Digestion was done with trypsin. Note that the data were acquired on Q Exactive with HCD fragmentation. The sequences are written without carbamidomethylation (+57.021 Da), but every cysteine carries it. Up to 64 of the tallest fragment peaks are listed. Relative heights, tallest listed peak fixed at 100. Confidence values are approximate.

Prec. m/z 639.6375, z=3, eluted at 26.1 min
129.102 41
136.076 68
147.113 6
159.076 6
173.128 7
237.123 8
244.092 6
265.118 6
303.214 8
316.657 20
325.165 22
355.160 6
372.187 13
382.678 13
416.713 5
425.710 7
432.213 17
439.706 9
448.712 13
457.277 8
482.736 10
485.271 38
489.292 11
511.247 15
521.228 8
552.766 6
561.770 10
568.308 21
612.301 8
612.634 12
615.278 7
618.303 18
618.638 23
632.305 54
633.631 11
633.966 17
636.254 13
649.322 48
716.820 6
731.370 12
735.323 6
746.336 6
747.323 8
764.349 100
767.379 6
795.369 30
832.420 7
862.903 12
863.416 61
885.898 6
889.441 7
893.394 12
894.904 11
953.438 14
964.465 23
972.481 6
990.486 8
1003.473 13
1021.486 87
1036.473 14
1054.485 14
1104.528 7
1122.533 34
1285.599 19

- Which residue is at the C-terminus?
  Lysine, symbol K.

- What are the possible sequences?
  KGADIM(ox)YTGTVDCWRK
Confidence in the match: high
Other contenders: -

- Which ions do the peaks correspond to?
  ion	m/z
y1-18	129.102
Imm-Y	136.076
y1	147.113
TG internal	159.076
YT-28 internal	237.123
GAD internal	244.092
YT internal	265.118
y2	303.214
b6^2+	316.657
y4^2+	325.165
b4-17	355.160
b4	372.187
y5^2+	382.678
y6^2+	432.213
b8-18^2+	439.706
b8^2+	448.712
a5	457.277
y7^2+	482.736
b5	485.271
y3	489.292
y8^2+	511.247
y9-18^2+	552.766
y9^2+	561.770
b6-64	568.308
b6-17	615.278
precursor-64^3+	618.303
precursor-64^3+ 13C	618.638
b6	632.305
precursor-18^3+	633.631
precursor-17^3+	633.966
y4	649.322
y11^2+	716.820
b7-64	731.370
y5-18	746.336
y5-17	747.323
y5	764.349
a7	767.379
b7	795.369
b8-64	832.420
y15-64^2+	862.903
y6	863.416
b15^2+	885.898
b9-64	889.441
y15^2+	894.904
b9	953.438
y7	964.465
b10-64	990.486
y8-18	1003.473
y8	1021.486
b10-18	1036.473
b10	1054.485
y9-18	1104.528
y9	1122.533
y10	1285.599

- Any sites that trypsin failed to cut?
  Uncut after K1 and R15; total 2.